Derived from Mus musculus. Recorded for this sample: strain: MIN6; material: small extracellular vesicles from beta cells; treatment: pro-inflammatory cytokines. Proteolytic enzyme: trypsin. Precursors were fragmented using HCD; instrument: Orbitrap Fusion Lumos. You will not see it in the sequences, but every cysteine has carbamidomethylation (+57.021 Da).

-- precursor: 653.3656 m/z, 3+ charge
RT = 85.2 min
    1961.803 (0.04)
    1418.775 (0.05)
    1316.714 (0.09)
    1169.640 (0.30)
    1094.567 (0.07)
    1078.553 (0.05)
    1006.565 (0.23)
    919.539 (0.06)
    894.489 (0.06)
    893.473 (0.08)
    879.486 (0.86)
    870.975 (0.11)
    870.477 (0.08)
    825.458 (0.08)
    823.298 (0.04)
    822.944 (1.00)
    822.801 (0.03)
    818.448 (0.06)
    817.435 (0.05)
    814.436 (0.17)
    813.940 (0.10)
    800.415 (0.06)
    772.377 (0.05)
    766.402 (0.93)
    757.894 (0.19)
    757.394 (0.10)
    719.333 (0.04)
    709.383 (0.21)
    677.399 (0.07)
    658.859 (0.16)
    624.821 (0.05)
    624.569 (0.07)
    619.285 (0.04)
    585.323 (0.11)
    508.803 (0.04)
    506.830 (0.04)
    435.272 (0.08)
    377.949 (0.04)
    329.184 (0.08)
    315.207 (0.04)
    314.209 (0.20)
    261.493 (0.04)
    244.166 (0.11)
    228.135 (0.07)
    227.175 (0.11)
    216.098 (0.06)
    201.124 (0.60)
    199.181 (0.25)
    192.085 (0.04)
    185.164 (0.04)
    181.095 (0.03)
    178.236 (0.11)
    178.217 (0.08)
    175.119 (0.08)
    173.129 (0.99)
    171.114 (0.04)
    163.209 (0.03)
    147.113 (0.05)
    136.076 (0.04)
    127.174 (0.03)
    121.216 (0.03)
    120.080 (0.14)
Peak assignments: 175.119: y_1 | 435.272: y_3 | 677.399: y_5 | 919.539: y_7 | 1006.565: y_8 | 1169.640: y_9 | 585.323: y_9++ | 1316.714: y_10 | 658.859: y_10++ | 709.383: y_11++ | 766.402: y_12++ | 822.944: y_13++ | 879.486: y_14++ | 201.124: b_2 | 314.209: b_3 | 757.394: y_12-H2O++ | 757.894: y_12-NH3++ | 813.940: y_13-H2O++ | 814.436: y_13-NH3++ | 870.477: y_14-H2O++ | 870.975: y_14-NH3++ | 173.129: a_2 | 199.181: int(LI-CO) | 216.098: int(NT) | 227.175: int(LI) | 228.135: int(IN) | 329.184: int(INT) | 120.080: imm. F | 136.076: imm. Y
Call: SLIINTFYSNKEIFLR [99%]
PTMs: none
Chemical formula: C92H144N22O25
Intensity explained: 81%
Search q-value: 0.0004
Cleavage: one end was not made by the enzyme